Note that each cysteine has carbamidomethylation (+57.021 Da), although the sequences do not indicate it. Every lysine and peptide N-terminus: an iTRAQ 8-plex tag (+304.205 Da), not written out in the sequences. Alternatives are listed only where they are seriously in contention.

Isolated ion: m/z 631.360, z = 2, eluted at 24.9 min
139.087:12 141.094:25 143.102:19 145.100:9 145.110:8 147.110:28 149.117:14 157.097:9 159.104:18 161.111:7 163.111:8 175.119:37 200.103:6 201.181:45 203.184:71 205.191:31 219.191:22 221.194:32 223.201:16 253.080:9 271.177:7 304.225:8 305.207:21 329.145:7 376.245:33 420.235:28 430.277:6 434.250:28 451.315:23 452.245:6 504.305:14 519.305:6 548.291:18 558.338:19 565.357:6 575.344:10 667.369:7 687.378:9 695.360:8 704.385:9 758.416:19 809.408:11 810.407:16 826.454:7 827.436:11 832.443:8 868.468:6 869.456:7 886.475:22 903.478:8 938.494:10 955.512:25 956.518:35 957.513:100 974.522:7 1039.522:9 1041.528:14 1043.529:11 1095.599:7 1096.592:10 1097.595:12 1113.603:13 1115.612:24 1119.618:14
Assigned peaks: y1 +R 175.119, y4 +AAL 430.277, y5 +Q 558.338, y6 +E 687.378, y7 +A 758.416, y8 +Q 886.475, b1 +A 376.245, b2 +Q 504.305, b3 +A 575.344, b4 +E 704.385, b5 +Q 832.443, b6 +A 903.478, b7 +A 974.522, y2-NH3 271.177, y8-H2O 868.468, y8-NH3 869.456, b7-H2O 956.518, QAE internal 329.145
Ranked matches: {"AQAEQAALR": "almost certain"}
Mods: only the fixed ones
Intensity explained: 24%
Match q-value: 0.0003
Observed mass: 1260.705 Da
Order not fixed by the main ion series: none

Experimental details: Sample species: Sus scrofa domesticus. The sample: run type: fraction series; strain: Duroc x Landrace x Large White crossbred; material: longissimus dorsi skeletal muscle; multiplexed diets: control (1.31% lysine), lysine deficiency (0.83% lysine), lysine rescue, pooled reference; fraction: 8. Digest: trypsin. The measurements used Orbitrap Fusion as the mass spectrometer and HCD for fragmentation.